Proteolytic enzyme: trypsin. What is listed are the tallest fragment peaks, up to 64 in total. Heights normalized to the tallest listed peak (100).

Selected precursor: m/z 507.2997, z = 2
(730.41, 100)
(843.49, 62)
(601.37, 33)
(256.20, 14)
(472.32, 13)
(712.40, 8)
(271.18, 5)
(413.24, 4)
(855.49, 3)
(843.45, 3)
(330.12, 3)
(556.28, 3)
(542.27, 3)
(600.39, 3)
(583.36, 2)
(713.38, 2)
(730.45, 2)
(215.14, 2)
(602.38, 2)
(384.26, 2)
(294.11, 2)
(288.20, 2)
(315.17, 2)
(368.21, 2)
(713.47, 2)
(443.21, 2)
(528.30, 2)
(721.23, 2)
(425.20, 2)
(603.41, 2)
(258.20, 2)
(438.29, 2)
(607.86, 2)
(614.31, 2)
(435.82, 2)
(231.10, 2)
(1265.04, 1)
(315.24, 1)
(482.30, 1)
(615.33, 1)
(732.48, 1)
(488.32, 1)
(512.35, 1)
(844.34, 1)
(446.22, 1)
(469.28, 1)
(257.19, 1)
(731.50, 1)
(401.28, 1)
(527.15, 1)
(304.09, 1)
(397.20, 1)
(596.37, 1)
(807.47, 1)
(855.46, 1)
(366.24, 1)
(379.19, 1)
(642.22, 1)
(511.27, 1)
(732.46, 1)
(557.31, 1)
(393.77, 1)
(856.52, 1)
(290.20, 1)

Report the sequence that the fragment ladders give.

The uncharged mass of the precursor at m/z 507.2997 (2+) is 1012.585 Da.

y ladder as read from the C-terminus, with water plus a proton (19.018) as the base:
y2 288.20: +269.18 = a gap consistent with L/I + R
y3 401.28: +113.08 = L/I
y4 472.32: +71.04 = A
y5 601.37: +129.05 = E
y6 730.41: +129.04 = E
y7 843.49: +113.08 = L/I
Gap from the last y ion to MH+: 170.10 = L/I with the terminal +57.02

b-ion ladder, read starting at the N-terminus, from a single proton (1.007):
b 413.24: +412.23 = residues left unassigned
b 542.27: +129.03 = E

Combined: (+57.02)-LLEEAL[gap 269.18]. These steps give only the mass of each gap. I and L are not distinguished.

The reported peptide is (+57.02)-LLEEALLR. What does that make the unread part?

LR weighs 269.185, for the gap of 269.18.
Calculated mass 1012.592 Da; observed 1012.585 Da.

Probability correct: 90%
Peak assignments: 730.41 = y6, 843.49 = y7, 601.37 = y5, 256.20 = a2, 472.32 = y4, 712.40 = y6-H2O, 271.18 = y2-NH3, 413.24 = b3, 330.12 = int EEA, 542.27 = b4, 583.36 = y5-H2O, 713.38 = y6-NH3, 384.26 = y3-NH3, 288.20 = y2, 443.21 = int LEEA, 401.28 = y3